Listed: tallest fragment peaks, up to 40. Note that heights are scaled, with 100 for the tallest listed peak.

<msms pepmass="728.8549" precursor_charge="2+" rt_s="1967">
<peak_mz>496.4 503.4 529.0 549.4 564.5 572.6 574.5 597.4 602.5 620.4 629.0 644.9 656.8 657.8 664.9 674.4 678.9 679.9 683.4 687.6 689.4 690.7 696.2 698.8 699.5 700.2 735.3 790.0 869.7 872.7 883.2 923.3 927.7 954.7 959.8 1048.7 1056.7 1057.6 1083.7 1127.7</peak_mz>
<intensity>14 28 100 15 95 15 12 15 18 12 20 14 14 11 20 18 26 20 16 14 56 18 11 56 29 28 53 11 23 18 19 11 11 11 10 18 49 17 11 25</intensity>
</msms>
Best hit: TVEAPNENVAQER
Match probability: 0.98
Mods: none | Monoisotopic mass: 1455.6954 Da | Error: -0.1 ppm | Intensity explained: 37% | Precursor neutral mass: 1455.695 Da
Annotated peaks:
  503.4 y4
  529.0 y9²⁺
  564.5 y10²⁺
  602.5 y5
  629.0 y11²⁺
  954.7 b9
  1056.7 y9
  1057.6 y9 M+1
  1127.7 y10

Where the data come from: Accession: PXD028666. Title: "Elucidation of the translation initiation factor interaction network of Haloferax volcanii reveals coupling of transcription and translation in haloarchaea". organism=Haloferax volcanii. Experimental condition: material: cytoplasmic extract, nickel affinity eluate; extract: His6-tag co-affinity isolation, tryptic digest. The protein sample was treated with trypsin for digestion. The instrument was LTQ Orbitrap Velos, and the fragmentation method was CID. Fragment tolerance: 0.5 m/z.